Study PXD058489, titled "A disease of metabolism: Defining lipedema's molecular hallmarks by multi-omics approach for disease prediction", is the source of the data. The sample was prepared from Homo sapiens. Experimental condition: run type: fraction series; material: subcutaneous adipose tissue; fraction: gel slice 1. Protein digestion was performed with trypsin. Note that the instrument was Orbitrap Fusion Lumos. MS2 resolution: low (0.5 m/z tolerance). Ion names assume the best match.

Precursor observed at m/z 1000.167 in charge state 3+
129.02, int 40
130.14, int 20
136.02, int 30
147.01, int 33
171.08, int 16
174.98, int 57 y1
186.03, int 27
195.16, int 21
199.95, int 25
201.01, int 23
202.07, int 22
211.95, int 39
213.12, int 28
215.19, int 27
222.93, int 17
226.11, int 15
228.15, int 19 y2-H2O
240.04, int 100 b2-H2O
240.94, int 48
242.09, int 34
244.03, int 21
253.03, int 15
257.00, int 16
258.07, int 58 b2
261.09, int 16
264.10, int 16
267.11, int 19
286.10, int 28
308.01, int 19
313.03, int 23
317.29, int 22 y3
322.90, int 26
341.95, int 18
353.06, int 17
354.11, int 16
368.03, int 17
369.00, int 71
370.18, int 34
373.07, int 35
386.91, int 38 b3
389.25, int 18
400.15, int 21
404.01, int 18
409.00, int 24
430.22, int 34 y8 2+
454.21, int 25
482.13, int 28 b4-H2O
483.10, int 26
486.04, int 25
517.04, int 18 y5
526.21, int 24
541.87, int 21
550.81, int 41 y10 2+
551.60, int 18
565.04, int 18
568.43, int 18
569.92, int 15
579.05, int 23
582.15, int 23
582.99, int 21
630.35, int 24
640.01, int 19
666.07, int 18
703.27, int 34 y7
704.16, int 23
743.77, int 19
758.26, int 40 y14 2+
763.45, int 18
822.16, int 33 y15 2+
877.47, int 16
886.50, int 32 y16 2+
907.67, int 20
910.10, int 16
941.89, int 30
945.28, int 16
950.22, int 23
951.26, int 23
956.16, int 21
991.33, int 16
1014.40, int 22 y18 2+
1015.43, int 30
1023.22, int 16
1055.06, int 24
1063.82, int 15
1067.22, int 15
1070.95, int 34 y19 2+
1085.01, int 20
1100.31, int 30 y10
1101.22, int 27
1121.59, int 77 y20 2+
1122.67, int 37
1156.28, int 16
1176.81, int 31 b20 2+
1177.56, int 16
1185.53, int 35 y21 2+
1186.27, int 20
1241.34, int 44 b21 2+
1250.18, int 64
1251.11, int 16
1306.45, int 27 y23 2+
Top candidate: EQELQQTLQQEQSVLDQLRGEAEAAR with an M+1 precursor (confidence 0.65); else EQELQ[Deamidated]QTLQQEQSVLDQLRGEAEAAR (confidence 0.15); else EQELQQ[Deamidated]TLQQEQSVLDQLRGEAEAAR (confidence 0.10)
Taxon: Homo sapiens